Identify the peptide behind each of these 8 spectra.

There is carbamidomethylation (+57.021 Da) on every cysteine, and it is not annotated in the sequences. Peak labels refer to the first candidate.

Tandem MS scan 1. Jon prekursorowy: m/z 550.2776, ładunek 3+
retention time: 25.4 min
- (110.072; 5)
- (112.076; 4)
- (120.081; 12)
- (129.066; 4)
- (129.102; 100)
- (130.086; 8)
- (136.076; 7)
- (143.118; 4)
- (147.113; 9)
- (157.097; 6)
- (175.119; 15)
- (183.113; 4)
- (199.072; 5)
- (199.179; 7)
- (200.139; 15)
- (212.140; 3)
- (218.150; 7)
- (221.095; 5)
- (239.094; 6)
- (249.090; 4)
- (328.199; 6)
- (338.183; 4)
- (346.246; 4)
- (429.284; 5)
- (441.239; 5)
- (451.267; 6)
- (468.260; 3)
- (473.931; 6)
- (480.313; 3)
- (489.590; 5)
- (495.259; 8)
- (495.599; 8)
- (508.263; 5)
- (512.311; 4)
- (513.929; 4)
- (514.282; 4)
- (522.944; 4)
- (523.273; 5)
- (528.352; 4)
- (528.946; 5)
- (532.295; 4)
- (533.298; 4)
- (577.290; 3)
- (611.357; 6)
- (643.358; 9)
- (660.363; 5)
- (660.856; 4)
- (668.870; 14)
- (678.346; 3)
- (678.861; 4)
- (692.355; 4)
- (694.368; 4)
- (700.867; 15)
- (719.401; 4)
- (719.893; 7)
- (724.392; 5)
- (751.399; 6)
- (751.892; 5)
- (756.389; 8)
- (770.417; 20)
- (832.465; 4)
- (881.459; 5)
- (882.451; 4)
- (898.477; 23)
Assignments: immonium F = 120.081, y(1)-H2O = 129.102, y(1)-NH3 = 130.086, y(1) = 147.113, y(2)-H2O = 200.139, y(2) = 218.150, a(2) = 221.095, b(2) = 249.090, y(3) = 346.246, y(4)-CH4SO = 429.284, y(8)-CH4SO++ = 480.313, y(8)++ = 512.311, y(5)-CH4SO = 528.352, prec-CH4SO+++ = 528.946, y(10)-CH4SO++ = 611.357, y(10)++ = 643.358, y(11)-CH4SO++ = 668.870, y(11)-NH3++ = 692.355, y(11)++ = 700.867, y(12)-CH4SO++ = 719.401, y(12)++ = 751.399
Hits:
- M[+15.9949]TDFDRFKVM[+15.9949]KAK: firm
PTMs: oxidation on M1 and oxidation on M10; Molecular formula: C72H117N19O21S2; Backbone bonds with an ion: 7 of 12; Organism: Homo sapiens; Observed mass: 1647.811 Da

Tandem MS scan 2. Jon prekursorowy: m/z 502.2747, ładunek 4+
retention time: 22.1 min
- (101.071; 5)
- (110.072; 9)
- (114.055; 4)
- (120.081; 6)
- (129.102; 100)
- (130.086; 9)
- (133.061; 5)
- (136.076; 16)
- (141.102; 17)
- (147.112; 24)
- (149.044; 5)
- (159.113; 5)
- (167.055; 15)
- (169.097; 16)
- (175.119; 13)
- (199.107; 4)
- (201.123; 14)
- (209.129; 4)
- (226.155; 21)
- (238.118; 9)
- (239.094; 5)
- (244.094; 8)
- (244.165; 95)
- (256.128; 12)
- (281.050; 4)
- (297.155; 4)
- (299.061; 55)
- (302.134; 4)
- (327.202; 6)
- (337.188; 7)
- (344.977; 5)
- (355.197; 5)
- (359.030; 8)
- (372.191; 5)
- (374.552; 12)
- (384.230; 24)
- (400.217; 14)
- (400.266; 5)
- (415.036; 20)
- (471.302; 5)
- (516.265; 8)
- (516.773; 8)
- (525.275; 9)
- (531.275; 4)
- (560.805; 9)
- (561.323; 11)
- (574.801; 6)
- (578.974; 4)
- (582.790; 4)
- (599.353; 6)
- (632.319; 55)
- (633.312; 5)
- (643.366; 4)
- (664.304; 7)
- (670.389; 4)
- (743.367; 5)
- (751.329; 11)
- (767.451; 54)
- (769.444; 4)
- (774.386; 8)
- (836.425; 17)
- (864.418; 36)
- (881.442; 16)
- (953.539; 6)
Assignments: immonium Q = 101.071, y(1) = 175.119, b(2) = 244.094, b(7)++ = 372.191, y(11)+++ = 374.552, y(7)++ = 384.230, y(3) = 400.266, y(4) = 471.302, y(11)++ = 561.323, y(5) = 599.353, b(7) = 743.367, y(7) = 767.451, y(9) = 953.539
Hits:
- DQTKAQAAAPASVPAQAPKR: firm
PTMs: none; Molecular formula: C85H144N28O28; Backbone bonds with an ion: 9 of 19; Organism: Homo sapiens; Observed mass: 2005.070 Da

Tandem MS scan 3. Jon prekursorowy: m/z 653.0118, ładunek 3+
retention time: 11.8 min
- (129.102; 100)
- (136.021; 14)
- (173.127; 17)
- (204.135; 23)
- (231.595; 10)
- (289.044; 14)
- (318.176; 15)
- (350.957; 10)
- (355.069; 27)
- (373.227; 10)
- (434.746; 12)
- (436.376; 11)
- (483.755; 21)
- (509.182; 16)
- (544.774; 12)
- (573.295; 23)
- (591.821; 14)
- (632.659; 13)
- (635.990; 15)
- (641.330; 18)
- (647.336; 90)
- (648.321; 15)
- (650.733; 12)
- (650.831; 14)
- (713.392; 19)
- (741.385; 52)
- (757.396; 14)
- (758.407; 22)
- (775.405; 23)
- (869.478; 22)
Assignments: y(1)-H2O = 129.102, a(2) = 173.127, y(2) = 204.135, y(3) = 318.176, b(9)-NH3++ = 483.755, y(10)++ = 544.774, b(5) = 573.295, b(11)++ = 591.821, prec-NH3+++ = 647.336, a(7) = 713.392, b(7) = 741.385, y(7)-H2O = 757.396, y(7) = 775.405, b(8) = 869.478
Hits:
- SIRDTPAKNAQKSNQNGK: good
PTMs: none; Molecular formula: C79H137N29O29; Backbone bonds with an ion: 6 of 17; Organism: Homo sapiens; Observed mass: 1956.014 Da

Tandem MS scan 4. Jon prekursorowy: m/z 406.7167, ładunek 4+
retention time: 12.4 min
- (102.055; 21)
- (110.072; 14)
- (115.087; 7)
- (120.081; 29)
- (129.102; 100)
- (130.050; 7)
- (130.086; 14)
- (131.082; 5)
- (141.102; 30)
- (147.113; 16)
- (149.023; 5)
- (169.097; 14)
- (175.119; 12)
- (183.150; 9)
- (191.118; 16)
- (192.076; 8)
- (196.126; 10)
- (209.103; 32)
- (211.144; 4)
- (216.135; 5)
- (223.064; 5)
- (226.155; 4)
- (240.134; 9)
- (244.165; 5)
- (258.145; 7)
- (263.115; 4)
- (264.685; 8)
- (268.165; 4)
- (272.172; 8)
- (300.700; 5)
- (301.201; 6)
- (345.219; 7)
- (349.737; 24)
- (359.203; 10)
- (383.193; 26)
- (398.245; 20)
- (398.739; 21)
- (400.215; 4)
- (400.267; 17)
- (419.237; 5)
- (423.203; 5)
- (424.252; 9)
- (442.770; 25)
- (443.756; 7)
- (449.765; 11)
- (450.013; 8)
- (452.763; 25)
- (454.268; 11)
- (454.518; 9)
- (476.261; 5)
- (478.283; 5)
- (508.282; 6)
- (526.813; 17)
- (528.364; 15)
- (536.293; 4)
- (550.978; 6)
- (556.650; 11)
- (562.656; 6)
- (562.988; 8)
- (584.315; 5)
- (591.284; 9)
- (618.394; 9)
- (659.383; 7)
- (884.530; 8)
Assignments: immonium E = 102.055, immonium H = 110.072, y(1)-H2O = 129.102, y(1)-NH3 = 130.086, y(1) = 147.113, b(2) = 209.103, y(2)-NH3 = 258.145, PLG internal = 268.165, y(6)++ = 345.219, PLGD internal = 383.193, b(4) = 419.237, y(8)++ = 424.252, y(9)-H2O++ = 443.756, y(9)++ = 452.763, b(5) = 476.261, y(10)-H2O++ = 508.282, b(6) = 591.284, y(5) = 618.394
Hits:
- AHPLGDEGGTASKKQK: firm
PTMs: none; Molecular formula: C68H114N22O24; Backbone bonds with an ion: 9 of 15; Organism: Homo sapiens; Observed mass: 1622.838 Da

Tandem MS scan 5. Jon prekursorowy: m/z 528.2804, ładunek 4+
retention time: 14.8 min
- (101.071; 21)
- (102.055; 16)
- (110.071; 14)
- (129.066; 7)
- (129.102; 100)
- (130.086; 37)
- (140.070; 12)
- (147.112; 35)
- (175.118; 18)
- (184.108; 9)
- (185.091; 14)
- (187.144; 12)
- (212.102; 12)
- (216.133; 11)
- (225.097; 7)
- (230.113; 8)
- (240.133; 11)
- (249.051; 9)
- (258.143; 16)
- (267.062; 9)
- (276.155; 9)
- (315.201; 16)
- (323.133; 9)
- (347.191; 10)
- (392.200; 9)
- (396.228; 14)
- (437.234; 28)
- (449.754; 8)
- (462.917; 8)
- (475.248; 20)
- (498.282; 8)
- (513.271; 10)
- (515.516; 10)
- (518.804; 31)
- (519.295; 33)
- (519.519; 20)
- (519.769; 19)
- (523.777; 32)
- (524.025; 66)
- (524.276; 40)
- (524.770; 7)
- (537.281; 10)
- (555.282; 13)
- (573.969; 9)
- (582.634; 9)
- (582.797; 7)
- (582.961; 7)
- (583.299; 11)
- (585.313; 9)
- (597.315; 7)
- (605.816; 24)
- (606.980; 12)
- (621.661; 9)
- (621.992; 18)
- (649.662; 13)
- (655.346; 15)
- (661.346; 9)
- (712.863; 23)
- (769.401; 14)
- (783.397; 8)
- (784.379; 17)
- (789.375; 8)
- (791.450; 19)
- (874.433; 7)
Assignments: a(1) = 101.071, immonium E = 102.055, immonium H = 110.071, AG internal = 129.066, y(1)-H2O = 129.102, y(1)-NH3 = 130.086, y(1) = 147.112, b(2)-H2O = 212.102, SK internal = 216.133, b(2) = 230.113, y(2)-H2O = 258.143, y(2) = 276.155, y(3) = 347.191, b(7)-H2O++ = 392.200, y(12)+++ = 437.234, y(5) = 475.248, y(14)+++ = 513.271, prec-H2O++++ = 523.777, prec-NH3++++ = 524.025, prec-NH3++++ M+1 = 524.276, y(10)++ = 537.281, b(5)-H2O = 555.282, b(10)++ = 597.315, y(11)++ = 605.816, y(12)++ = 655.346, y(18)+++ = 661.346, y(13)++ = 712.863, y(14)++ = 769.401, b(7)-H2O = 783.397, b(7)-NH3 = 784.379, y(8) = 789.375
Hits:
- QTQSKIDVHRKENAGAAEK: firm
PTMs: none; Molecular formula: C87H148N30O31; Backbone bonds with an ion: 13 of 18; Observed mass: 2109.092 Da

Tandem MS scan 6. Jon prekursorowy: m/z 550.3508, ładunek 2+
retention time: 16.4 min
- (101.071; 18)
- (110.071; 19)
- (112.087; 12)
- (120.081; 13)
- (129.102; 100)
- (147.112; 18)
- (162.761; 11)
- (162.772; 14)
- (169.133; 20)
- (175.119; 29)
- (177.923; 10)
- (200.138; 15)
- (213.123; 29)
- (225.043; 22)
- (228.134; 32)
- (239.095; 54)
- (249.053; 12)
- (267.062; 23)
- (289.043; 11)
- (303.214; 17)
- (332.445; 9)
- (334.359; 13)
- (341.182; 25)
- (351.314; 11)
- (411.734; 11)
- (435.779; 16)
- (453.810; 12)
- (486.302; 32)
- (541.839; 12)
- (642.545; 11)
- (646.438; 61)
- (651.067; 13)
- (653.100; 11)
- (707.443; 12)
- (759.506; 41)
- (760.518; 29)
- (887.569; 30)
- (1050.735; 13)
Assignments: immonium Q = 101.071, immonium R-NH3 = 112.087, y(1)-H2O = 129.102, y(1) = 147.112, b(2) = 213.123, y(2) = 303.214, b(3) = 341.182, y(7)-NH3++ = 435.779, prec-NH3++ = 541.839, y(5) = 646.438, y(6) = 759.506, y(7) = 887.569
Hits:
- [+42.0106]-AVQISKKRK: firm
PTMs: acetylation on the N-terminus; Molecular formula: C48H90N16O13; Backbone bonds with an ion: 5 of 8; Organism: Homo sapiens; Observed mass: 1098.687 Da

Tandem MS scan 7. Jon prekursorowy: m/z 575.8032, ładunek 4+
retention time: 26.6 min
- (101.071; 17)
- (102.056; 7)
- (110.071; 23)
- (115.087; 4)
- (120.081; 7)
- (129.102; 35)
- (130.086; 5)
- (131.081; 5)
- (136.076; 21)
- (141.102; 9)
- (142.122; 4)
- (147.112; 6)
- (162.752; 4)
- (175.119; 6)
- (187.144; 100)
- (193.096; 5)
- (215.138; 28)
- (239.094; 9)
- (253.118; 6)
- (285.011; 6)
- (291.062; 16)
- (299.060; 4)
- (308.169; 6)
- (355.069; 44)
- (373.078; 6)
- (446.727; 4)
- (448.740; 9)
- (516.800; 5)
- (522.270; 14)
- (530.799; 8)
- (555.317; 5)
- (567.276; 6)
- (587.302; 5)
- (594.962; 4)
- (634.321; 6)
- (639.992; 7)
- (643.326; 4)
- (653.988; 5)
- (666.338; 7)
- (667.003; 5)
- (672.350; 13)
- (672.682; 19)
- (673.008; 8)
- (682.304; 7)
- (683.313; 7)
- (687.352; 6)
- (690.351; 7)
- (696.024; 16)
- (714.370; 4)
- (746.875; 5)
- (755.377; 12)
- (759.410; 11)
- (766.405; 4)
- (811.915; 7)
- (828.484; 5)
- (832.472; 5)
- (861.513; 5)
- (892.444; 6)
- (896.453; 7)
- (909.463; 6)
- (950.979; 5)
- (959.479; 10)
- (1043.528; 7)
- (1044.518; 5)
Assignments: immonium Q = 101.071, immonium E = 102.056, immonium H = 110.071, immonium F = 120.081, y(1)-H2O = 129.102, y(1)-NH3 = 130.086, y(1) = 147.112, a(2) = 187.144, b(2) = 215.138, GHL internal = 308.169, y(7)++ = 448.740, y(8)++ = 522.270, y(14)+++ = 587.302, y(16)+++ = 639.992, PTGHLH internal = 643.326, y(17)+++ = 672.350, y(17)+++ M+1 = 672.682, y(18)+++ = 696.024, y(12)-NH3++ = 746.875, y(12)++ = 755.377, y(6) = 759.410, y(13)++ = 811.915, y(7) = 896.453, y(16)-NH3++ = 950.979, y(16)++ = 959.479, y(8) = 1043.528
Hits:
- TIAPTGHLHTVEFHQQRAEK: firm
PTMs: none; Molecular formula: C101H158N32O30; Backbone bonds with an ion: 10 of 19; Organism: Homo sapiens; Observed mass: 2299.184 Da

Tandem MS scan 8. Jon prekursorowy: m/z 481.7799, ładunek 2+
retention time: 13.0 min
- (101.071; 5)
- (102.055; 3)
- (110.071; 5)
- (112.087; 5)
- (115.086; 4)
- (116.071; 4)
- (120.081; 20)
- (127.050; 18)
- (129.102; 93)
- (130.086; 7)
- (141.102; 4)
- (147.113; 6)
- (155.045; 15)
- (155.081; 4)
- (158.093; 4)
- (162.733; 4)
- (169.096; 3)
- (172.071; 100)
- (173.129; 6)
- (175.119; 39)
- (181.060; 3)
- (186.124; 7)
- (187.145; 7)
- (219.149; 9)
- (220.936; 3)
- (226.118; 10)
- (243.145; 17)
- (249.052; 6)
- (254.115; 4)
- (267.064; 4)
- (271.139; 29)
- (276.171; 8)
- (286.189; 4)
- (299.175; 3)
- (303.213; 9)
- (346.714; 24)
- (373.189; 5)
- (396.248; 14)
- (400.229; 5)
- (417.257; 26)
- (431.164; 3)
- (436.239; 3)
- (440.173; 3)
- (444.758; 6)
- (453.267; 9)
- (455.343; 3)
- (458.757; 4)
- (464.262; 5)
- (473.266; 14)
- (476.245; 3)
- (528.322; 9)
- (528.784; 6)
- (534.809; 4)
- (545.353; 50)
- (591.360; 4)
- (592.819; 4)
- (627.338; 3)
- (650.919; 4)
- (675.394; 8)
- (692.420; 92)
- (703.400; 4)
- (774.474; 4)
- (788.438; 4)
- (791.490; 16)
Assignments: immonium R-NH3 = 112.087, immonium F = 120.081, b(2)-NH3 = 155.045, y(1)-NH3 = 158.093, b(2) = 172.071, y(1) = 175.119, a(3) = 243.145, b(3)-NH3 = 254.115, b(3) = 271.139, FK internal = 276.171, y(2)-NH3 = 286.189, y(2) = 303.213, y(5)++ = 346.714, y(6)++ = 396.248, y(3)-NH3 = 400.229, y(3) = 417.257, y(7)-NH3++ = 444.758, y(7)++ = 453.267, prec-NH3++ = 473.266, y(4)-NH3 = 528.322, y(4) = 545.353, y(5)-NH3 = 675.394, y(5) = 692.420, b(7) = 788.438, y(6) = 791.490
Hits:
- GNVFKNKR: firm
PTMs: none; Molecular formula: C42H71N15O11; Backbone bonds with an ion: 7 of 7; Organism: Homo sapiens; Observed mass: 961.545 Da

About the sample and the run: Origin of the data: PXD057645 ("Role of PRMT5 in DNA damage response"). Source organism: Homo sapiens. Enzyme used for proteolysis: trypsin. Instrument = Orbitrap Exploris 240; fragmentation = HCD.